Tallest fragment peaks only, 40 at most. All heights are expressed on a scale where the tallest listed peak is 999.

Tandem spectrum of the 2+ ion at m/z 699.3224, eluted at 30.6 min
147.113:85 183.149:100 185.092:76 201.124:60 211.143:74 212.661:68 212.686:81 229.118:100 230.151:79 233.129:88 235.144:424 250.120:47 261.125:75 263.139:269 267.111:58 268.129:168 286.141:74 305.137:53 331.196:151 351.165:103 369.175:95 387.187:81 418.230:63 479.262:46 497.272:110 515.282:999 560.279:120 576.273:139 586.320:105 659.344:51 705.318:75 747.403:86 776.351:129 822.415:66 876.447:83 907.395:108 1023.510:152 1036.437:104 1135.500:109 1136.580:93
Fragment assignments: {"147.113": "y1 +K", "576.273": "y6", "705.318": "y7 +E", "776.351": "y8 +A", "907.395": "y9 +M", "1036.437": "y10 +E", "1135.500": "y11 +V", "263.139": "b2 +YV", "235.144": "a2"}
Best candidate: YVVEMAEGSNGNK
Assignment confidence: 99%
Chemical formula: C58H92N16O22S
Theoretical neutral mass: 1396.6293 Da
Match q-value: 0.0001
Order not shown by the fragments: Y1-V2, G8-N12

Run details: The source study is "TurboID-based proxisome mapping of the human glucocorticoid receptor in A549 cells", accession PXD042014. Origin (species): Homo sapiens. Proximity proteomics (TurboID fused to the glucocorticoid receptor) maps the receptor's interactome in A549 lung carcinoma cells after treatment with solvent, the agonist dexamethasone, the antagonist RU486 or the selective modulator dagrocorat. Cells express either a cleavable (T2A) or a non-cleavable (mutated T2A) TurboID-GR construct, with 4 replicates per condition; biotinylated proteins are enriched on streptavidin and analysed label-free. The sample: strain: A549; material: cells; extract: streptavidin pull-down of biotinylated proteins. Proteolysis was carried out with trypsin. For these measurements the instrument was Q Exactive HF and fragmentation was done by HCD.